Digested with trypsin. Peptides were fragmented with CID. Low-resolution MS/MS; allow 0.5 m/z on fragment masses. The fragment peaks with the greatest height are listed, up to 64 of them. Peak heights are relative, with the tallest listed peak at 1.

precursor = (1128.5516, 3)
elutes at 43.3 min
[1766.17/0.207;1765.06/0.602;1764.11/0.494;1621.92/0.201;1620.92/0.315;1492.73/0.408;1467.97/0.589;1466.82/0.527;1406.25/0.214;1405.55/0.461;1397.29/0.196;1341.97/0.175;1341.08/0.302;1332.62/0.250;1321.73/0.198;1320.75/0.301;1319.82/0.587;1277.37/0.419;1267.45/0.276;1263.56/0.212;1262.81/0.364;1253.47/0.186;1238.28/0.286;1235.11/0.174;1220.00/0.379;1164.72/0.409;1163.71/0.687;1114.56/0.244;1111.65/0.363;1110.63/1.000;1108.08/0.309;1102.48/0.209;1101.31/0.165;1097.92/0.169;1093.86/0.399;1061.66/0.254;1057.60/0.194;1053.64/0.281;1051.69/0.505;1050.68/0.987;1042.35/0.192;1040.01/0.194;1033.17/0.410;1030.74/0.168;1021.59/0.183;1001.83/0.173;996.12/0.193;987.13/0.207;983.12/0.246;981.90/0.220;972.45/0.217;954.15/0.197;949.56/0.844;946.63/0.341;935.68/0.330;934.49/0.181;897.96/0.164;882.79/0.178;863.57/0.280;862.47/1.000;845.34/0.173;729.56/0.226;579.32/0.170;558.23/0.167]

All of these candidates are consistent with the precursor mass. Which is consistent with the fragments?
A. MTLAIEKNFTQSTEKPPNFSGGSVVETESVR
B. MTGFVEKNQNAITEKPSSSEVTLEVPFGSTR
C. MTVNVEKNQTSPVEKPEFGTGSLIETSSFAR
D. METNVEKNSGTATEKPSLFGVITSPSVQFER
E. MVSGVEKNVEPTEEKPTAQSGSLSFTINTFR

Final answer: D, METNVEKNSGTATEKPSLFGVITSPSVQFER.

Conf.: very likely, 90%
What each peak is: y4 at 579.32; y7 at 862.47; y8 at 949.56; y9 at 1050.68; y10 at 1163.71; y11 at 1262.81; y12 at 1319.82; y13 at 1466.82; y16 at 1764.11; y16 2+ at 882.79; y23 2+ at 1220.00; y25 2+ at 1341.08; y26 2+ at 1405.55; y29 3+ at 1042.35; b14 at 1492.73; b15 at 1620.92; b19 2+ at 1033.17; b8 or y17 2+ at 946.63; b20 2+ or y19 2+ at 1061.66; y7 M+1 at 863.57; y9 M+1 at 1051.69; y10 M+1 at 1164.72; y12 M+1 at 1320.75; b15 M+1 at 1621.92; y16 M+1 at 1765.06